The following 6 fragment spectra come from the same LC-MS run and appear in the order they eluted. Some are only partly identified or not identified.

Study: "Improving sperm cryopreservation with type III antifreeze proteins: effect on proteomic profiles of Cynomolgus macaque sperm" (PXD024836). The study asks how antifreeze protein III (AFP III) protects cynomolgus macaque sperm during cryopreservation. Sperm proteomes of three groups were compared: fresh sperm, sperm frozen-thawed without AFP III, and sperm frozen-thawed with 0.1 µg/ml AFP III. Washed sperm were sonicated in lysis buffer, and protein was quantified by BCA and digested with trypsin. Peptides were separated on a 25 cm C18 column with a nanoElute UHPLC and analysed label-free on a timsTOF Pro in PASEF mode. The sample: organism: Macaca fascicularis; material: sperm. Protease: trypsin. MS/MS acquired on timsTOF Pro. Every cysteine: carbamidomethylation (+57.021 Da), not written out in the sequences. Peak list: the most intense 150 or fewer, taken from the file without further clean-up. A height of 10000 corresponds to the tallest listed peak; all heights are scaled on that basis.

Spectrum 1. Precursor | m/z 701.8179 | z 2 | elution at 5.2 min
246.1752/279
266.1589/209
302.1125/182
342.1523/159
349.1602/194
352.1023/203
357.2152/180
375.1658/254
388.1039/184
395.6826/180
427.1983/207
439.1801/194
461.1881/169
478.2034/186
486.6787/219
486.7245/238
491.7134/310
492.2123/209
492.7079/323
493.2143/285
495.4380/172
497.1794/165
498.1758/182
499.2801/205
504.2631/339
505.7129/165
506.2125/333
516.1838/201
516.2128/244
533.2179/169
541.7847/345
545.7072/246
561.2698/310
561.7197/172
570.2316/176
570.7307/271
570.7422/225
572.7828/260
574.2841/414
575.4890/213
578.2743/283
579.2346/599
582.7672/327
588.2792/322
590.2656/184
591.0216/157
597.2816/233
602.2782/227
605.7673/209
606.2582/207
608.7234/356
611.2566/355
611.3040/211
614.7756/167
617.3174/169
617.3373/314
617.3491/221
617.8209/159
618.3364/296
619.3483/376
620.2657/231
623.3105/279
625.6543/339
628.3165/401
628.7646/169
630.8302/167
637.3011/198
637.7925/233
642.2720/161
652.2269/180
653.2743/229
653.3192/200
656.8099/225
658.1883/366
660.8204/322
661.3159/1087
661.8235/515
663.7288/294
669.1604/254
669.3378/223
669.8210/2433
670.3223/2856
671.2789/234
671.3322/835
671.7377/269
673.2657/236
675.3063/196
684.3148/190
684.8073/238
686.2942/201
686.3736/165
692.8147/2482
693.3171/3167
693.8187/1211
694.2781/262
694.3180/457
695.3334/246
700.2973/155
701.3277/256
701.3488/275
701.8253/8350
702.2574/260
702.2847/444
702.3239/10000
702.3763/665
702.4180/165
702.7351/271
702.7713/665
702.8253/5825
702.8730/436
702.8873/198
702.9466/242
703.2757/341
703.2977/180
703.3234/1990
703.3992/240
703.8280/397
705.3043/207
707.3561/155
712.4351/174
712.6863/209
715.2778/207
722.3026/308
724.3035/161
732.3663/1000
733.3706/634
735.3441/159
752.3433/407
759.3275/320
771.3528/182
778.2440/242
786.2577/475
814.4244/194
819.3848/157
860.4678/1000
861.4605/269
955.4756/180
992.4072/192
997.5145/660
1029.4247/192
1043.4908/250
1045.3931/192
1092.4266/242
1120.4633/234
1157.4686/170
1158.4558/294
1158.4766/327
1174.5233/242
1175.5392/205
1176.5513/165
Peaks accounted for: y2+ at 246.1752; y4+ at 504.2631; y5+ at 617.3491; y6+ at 732.3663; y7+ at 860.4678; y8+ at 997.5145; y9++ at 572.7828; y10++ at 637.3011; b5+ at 671.2789; b9+ at 1157.4686; b9++ at 579.2346; b10++ at 628.7646; y3-H2O+ at 357.2152; b5-H2O+ at 653.2743; b6-CH4SO+ at 722.3026; b8-H2O++ at 505.7129; b8-NH3++ at 506.2125; b9-H2O++ at 570.2316; b9-NH3++ at 570.7307; b10-NH3++ at 620.2657; p-CH4SO++ at 669.8210; p-H2O++ at 692.8147; p-NH3++ at 693.3171; p++ at 701.8253; p-CH4SO++ isotope at 670.3223; p-NH3++ isotope at 693.8187; p-NH3++ 2nd isotope at 694.3180; p++ isotope at 702.3239; y6+ isotope at 733.3706
Top candidate: Q[Deamidated]EM[Oxidation]HKDLEEVK, secure, 98%
Mass error: -16.6 ppm

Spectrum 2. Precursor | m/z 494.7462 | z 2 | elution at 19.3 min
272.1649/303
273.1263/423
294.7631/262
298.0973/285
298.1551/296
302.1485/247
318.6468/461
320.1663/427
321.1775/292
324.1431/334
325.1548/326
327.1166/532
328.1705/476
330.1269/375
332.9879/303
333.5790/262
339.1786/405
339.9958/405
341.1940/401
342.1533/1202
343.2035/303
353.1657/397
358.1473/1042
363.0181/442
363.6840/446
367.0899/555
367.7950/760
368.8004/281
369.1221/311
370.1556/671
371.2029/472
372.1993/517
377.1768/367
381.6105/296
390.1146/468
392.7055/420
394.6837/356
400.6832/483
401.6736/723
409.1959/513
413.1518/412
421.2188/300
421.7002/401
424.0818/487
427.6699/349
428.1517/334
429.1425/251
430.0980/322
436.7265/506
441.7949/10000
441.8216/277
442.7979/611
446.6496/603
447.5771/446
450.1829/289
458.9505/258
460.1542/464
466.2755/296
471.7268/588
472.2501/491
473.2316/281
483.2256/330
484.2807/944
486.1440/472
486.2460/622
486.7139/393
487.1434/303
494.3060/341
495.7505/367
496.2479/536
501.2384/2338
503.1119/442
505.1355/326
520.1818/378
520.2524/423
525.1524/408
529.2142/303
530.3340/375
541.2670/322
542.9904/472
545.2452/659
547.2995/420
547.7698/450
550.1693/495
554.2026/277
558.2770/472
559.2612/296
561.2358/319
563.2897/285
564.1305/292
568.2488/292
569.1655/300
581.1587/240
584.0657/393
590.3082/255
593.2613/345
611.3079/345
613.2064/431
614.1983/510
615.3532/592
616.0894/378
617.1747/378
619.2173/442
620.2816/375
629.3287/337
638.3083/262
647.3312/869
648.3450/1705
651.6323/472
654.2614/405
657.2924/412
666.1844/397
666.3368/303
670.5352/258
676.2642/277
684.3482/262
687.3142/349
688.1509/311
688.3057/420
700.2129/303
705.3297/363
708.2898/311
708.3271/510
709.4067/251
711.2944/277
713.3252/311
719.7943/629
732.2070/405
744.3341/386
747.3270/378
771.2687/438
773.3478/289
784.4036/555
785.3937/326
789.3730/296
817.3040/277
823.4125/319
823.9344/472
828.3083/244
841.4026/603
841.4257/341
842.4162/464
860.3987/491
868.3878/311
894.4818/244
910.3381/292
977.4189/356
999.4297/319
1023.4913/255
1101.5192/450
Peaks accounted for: y3+ at 371.2029; y4+ at 484.2807; y6+ at 784.4036; y6++ at 392.7055; y7+ at 841.4257; y7++ at 421.2188; b3+ at 342.1533; b6+ at 705.3297; b6++ at 353.1657; b7++ at 421.7002; y4-H2O+ at 466.2755; y7-H2O+ at 823.4125; b3-H2O+ at 324.1431; b6-H2O+ at 687.3142
Top candidate: FGHYISHK, probable, 90%
Mass error: -15.0 ppm

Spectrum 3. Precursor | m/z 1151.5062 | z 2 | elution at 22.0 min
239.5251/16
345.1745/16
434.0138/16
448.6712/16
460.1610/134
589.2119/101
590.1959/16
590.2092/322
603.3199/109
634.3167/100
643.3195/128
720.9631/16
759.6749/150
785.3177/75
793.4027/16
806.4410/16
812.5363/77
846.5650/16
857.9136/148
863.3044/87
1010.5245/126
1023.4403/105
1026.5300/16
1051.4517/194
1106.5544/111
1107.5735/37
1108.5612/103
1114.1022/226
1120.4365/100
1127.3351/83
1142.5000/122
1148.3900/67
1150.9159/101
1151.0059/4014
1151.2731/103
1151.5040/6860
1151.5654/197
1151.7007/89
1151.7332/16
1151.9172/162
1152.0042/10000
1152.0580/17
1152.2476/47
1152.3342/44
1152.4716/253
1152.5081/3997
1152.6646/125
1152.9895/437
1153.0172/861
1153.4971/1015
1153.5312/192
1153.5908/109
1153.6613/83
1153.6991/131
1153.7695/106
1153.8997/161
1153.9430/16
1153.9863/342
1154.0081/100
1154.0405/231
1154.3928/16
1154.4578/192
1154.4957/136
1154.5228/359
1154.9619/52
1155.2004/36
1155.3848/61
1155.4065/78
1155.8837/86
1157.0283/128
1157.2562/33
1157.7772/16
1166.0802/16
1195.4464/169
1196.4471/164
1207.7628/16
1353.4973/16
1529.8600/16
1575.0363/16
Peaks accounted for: y10+ at 1106.5544; b4+ at 460.1610; b7+ at 785.3177; b10+ at 1195.4464; p-NH3++ at 1142.5000; b10+ isotope at 1196.4471
Top candidate: MPACEPVCSYPPSIAHGHYK at M+1, uncertain, 60%; something else, uncertain, 40%

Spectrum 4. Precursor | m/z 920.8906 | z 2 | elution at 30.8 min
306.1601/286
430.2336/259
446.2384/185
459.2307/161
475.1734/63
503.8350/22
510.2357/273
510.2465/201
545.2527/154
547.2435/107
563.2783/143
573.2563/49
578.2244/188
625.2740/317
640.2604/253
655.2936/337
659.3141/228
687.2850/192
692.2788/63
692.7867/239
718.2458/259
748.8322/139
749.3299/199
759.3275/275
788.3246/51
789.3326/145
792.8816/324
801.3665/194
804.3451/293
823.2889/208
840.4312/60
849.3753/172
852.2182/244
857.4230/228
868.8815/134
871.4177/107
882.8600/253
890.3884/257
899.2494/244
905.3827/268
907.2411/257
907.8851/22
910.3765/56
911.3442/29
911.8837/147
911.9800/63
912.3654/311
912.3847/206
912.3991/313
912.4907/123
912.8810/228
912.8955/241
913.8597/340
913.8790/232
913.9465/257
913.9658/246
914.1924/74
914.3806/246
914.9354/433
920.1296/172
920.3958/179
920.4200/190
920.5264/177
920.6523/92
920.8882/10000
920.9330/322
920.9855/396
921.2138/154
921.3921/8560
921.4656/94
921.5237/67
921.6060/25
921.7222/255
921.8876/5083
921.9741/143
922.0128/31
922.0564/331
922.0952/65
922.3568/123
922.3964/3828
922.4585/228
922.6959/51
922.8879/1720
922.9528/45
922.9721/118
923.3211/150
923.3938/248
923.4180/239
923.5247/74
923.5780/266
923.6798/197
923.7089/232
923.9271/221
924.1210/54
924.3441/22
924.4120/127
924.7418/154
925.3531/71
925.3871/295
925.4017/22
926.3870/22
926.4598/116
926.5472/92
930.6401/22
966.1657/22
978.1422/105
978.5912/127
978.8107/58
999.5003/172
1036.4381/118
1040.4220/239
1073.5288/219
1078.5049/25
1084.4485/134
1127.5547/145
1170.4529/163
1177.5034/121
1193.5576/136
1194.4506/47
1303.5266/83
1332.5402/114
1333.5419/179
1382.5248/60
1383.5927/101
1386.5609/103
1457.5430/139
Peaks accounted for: y2+ at 306.1601; y4+ at 510.2465; y5+ at 625.2740; y6+ at 788.3246; y7+ at 925.4017; y8+ at 1040.4220; y11+ at 1383.5927; y11++ at 692.2788; y12++ at 748.8322; b5+ at 545.2527; b7+ at 801.3665; y10-NH3++ at 640.2604; y13-NH3++ at 804.3451; y14-NH3++ at 868.8815; b6-H2O+ at 655.2936; b9-NH3+ at 1036.4381; b13-H2O++ at 759.3275; p-H2O++ at 911.8837; p-NH3++ at 912.3847; y12++ isotope at 749.3299; p-NH3++ isotope at 912.8810
Top candidate: SEQLSQQDHYDFGMR, secure, 99%
Mass error: -9.8 ppm

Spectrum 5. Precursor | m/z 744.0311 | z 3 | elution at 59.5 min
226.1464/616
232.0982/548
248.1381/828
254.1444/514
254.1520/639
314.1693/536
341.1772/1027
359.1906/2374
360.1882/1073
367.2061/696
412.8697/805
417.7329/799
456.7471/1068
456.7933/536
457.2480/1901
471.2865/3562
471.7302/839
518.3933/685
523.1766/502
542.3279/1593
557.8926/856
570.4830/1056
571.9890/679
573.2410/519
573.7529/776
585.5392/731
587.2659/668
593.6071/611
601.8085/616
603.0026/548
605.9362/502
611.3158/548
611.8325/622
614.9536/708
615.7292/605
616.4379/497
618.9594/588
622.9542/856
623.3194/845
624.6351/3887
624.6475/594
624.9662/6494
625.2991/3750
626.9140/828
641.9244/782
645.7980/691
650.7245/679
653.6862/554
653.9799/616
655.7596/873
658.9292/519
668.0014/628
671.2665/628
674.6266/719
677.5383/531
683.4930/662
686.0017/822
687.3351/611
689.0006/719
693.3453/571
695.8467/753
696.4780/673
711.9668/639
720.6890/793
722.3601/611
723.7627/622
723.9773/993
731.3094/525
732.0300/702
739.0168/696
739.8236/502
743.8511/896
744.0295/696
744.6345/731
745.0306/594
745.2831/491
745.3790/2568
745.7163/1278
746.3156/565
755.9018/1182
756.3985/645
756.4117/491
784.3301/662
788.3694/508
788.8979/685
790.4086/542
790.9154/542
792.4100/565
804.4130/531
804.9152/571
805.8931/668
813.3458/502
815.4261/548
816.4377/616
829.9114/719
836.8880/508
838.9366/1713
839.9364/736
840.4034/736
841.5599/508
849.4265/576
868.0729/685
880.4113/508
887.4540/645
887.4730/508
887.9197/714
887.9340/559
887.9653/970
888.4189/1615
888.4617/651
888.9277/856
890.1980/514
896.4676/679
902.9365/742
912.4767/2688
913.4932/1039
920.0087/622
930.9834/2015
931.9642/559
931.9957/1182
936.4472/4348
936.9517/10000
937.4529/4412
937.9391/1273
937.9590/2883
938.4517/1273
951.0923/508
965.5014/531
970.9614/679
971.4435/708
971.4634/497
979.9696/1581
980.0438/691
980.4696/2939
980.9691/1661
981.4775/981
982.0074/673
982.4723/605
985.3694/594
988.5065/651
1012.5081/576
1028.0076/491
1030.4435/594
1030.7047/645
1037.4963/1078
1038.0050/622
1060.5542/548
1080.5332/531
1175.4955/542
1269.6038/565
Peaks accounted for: y4+ at 471.2865; y5+ at 542.3279; y7+ at 815.4261; y8+ at 912.4767; y8++ at 456.7471; y13++ at 755.9018; y15++ at 887.9340; y16++ at 936.4472; y17++ at 979.9696; b4+ at 359.1906; b16++ at 880.4113; y14-H3PO4++ at 790.4086; y15-H3PO4++ at 838.9366; y16-H3PO4++ at 887.4540; y17-H3PO4++ at 930.9834; y17-H2O++ at 970.9614; y17-NH3++ at 971.4435; y18-NH3++ at 1028.0076; b3-H2O+ at 254.1520; b4-H2O+ at 341.1772; p+++ at 744.0295; y13++ isotope at 756.3985; y14-H3PO4++ isotope at 790.9154; y17-H2O++ isotope at 971.4634; y17++ isotope at 980.4696; y17++ 2nd isotope at 980.9691; y17++ 3rd isotope at 981.4775
Top candidate: ASLSPPS[Phospho]PPKEFPSWAPLNK, probable, 90%
Mass error: -7.0 ppm

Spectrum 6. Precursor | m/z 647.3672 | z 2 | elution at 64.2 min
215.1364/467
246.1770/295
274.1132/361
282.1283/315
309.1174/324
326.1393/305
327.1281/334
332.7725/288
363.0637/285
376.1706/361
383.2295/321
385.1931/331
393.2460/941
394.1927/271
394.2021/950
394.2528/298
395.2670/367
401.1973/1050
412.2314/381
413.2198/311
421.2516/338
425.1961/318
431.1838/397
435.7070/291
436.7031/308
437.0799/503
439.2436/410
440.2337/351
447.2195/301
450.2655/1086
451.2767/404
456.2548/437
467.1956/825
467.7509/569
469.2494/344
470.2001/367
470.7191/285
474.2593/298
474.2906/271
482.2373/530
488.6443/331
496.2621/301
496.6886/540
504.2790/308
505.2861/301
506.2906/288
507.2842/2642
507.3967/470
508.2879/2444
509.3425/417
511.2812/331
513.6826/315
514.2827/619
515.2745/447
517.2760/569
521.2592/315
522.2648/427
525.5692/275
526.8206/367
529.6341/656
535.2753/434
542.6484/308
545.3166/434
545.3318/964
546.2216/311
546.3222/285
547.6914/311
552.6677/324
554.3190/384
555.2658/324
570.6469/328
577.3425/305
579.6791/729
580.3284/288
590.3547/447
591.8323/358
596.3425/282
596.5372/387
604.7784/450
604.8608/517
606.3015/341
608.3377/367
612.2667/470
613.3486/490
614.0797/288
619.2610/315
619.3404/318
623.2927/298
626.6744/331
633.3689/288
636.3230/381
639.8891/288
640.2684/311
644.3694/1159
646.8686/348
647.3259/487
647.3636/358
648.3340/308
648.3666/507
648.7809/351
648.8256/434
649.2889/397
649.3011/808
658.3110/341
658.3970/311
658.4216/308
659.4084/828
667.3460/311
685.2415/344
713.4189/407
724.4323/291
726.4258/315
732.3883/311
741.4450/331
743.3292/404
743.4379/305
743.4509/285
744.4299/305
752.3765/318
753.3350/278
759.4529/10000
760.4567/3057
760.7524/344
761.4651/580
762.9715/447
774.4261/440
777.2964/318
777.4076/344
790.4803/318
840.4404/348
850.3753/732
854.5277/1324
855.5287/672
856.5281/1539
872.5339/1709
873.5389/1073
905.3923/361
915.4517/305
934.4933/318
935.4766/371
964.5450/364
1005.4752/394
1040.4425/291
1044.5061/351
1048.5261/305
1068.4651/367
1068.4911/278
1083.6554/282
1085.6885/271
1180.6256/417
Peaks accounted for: y2+ at 246.1770; y4+ at 474.2906; y5+ at 545.3318; y6+ at 658.3970; y7+ at 759.4529; y8+ at 872.5339; y11++ at 590.3547; b4+ at 309.1174; b6+ at 535.2753; b7+ at 636.3230; b10+ at 935.4766; y7-H2O+ at 741.4450; y8-H2O+ at 854.5277; b6-H2O+ at 517.2760; b8-NH3+ at 732.3883; a7+ at 608.3377; TLAD internal at 401.1973; y7+ isotope at 760.4567; y7+ 2nd isotope at 761.4651; y8-H2O+ isotope at 855.5287; y8+ isotope at 873.5389
Top candidate: GGPN[Ammonia-loss]IITLADIVK, favoured, 70%; something else, outside chance, 30%